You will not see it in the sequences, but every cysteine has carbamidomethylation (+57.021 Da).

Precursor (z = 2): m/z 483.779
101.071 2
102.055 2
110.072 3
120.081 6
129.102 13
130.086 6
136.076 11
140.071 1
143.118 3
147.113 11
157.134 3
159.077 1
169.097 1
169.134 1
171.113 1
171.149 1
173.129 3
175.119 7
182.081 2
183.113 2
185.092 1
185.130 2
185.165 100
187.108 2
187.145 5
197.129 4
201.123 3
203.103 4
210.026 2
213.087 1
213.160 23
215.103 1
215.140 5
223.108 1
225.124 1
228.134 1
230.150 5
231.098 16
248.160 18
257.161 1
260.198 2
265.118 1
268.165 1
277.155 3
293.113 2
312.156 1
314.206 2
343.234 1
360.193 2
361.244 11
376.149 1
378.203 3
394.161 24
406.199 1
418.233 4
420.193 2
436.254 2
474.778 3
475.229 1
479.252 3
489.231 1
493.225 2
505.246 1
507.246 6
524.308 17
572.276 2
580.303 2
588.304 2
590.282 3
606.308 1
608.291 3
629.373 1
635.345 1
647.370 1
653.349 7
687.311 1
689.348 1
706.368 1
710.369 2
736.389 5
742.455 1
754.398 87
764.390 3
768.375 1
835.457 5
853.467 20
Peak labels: 102.055 E immonium, 129.102 y1-18, 130.086 y1-17, 136.076 Y immonium, 147.113 y1, 173.129 int VT-28, 183.113 int VT-18, 185.165 a2, 187.145 int LT-28, 197.129 int LT-18, 201.123 int VT, 203.103 int TE-28, 213.087 int TE-18, 213.160 b2, 215.140 int LT, 230.150 y2-18, 231.098 int TE, 248.160 y2, 265.118 int EY-28, 277.155 int YL, 293.113 int EY, 314.206 b3, 343.234 y3-18, 360.193 int YLT-18, 361.244 y3, 376.149 int TEY-18, 378.203 int YLT, 394.161 int TEY, 406.199 int EYL, 418.233 y7-18^2, 474.778 precursor-18^2, 493.225 int VTEY, 507.246 int TEYL, 524.308 y4, 588.304 b5-18, 606.308 b5, 635.345 y5-18, 653.349 y5, 736.389 y6-18, 754.398 y6, 835.457 y7-18, 853.467 y7
Top candidate: IVTEYLTK - 0.99
Calculated monoisotopic mass: 965.5433 Da
Explained intensity: 84%
Bond coverage: 7 of 7
Measured neutral mass: 965.543 Da
Order not shown by the fragments: none

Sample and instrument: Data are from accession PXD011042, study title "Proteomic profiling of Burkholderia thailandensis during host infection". Species in the dataset: Homo sapiens and Burkholderia thailandensis. The study applies BONCAT labelling (azidonorleucine incorporated through an engineered methionyl-tRNA synthetase, then biotin click chemistry and streptavidin enrichment) to Burkholderia thailandensis. It profiles the bacterial proteome during infection of A549 human lung epithelial cells and compares it with bacterial monoculture in LB. Input lysates and enriched eluates were analysed, with three biological replicates per condition for the quantitative comparison. Sample details: extract: total lysate (input); fraction: gel band 10. Digestion: trypsin. Measured on Q Exactive.